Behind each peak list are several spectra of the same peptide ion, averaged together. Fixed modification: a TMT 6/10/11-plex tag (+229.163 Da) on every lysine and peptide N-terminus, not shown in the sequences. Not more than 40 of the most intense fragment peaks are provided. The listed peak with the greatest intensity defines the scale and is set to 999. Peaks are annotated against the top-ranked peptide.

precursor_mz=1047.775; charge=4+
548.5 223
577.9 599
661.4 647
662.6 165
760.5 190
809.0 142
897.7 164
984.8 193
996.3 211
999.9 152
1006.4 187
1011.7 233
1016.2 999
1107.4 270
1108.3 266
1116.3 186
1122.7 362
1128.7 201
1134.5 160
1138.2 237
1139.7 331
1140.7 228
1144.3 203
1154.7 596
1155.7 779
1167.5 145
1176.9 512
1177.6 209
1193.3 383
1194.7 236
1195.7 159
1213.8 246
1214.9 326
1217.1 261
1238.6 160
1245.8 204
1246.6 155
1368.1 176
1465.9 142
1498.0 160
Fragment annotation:
- y3, 548.5
- b9^2, 577.9
- y4, 661.4
- y4 isotope, 662.6
- y5, 760.5
- y6, 897.7
- y7, 984.8
- b16^2, 996.3
- a8, 1011.7
- b19^2, 1139.7
- b9, 1154.7
- b30^3 or y9-18, 1176.9
- y31^3, 1193.3
- y9, 1194.7
- y9 isotope, 1195.7
- b21-18^2, 1245.8
- b23^2, 1368.1
- b25^2, 1498.0
Best candidate: RPEEIGAGDQGHM[+15.9949]FGYATDETPELM[+15.9949]PLSHVLATK (0.90)
Mods: oxidation on M13 and oxidation on M25
Calculated monoisotopic mass: 4187.0709 Da
Bond coverage: 11 of 33
Order taken from the database: R1-E3, E4-D9, Q10-Y16, A17-D19, E20-E23, L24-M25, P26-L27, A32-K34

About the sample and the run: Organism: Zea mays. Precursors were fragmented using CID. The fragment scans are low resolution (about ±0.5 m/z).